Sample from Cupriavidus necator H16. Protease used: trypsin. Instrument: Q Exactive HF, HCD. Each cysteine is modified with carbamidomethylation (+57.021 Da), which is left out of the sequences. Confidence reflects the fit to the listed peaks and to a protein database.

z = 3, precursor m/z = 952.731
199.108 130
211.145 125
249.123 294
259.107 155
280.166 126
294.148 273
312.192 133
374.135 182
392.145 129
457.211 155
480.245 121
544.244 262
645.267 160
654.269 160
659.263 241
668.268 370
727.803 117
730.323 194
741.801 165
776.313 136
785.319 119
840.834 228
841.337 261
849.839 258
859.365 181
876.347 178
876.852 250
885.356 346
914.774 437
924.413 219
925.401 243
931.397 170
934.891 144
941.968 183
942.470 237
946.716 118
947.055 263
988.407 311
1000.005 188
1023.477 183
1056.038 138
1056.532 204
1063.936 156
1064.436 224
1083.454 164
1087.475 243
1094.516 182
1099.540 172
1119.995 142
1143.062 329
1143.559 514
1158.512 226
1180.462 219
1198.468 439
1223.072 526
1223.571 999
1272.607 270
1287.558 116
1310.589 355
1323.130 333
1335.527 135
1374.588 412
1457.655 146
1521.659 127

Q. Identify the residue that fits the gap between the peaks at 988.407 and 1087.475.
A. A residue mass of 99.068, that of valine (V), matches the observed gap of 99.068.

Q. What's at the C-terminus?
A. Lysine (K)

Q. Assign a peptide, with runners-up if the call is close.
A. EFDYHDYLDHFSEAVEEWSYM[Oxidation]K, 99%

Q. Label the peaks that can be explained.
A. 1198.468 is b9; 1374.588 is y11; 668.268 is b10(2+); 1310.589 is y11-CH4SO; 885.356 is b14(2+); 988.407 is y7; 249.123 is a2; 294.148 is y2; 947.055 is precursor-NH3(3+); 544.244 is y4; 841.337 is b13-H2O(2+) iso1; 849.839 is b13(2+); 876.852 is b14-H2O(2+) iso1; 1087.475 is y8; 659.263 is b10-H2O(2+); 840.834 is b13-H2O(2+); 1158.512 is y9; 1064.436 is b17(2+) iso1; 1180.462 is b9-H2O; 924.413 is y7-CH4SO; 730.323 is y5; 1023.477 is y8-CH4SO; 1094.516 is y9-CH4SO; 374.135 is b3-H2O; 859.365 is y6; 876.347 is b14-H2O(2+); 931.397 is precursor-CH4SO(3+); 741.801 is b11(2+); 1063.936 is b17(2+); 457.211 is y3; 259.107 is b2-H2O; 1457.655 is y12-CH4SO; 934.891 is b15(2+); 776.313 is b12-H2O(2+); 1335.527 is b10; 392.145 is b3; 1521.659 is y12; 480.245 is y4-CH4SO; 785.319 is b12(2+); 1287.558 is y10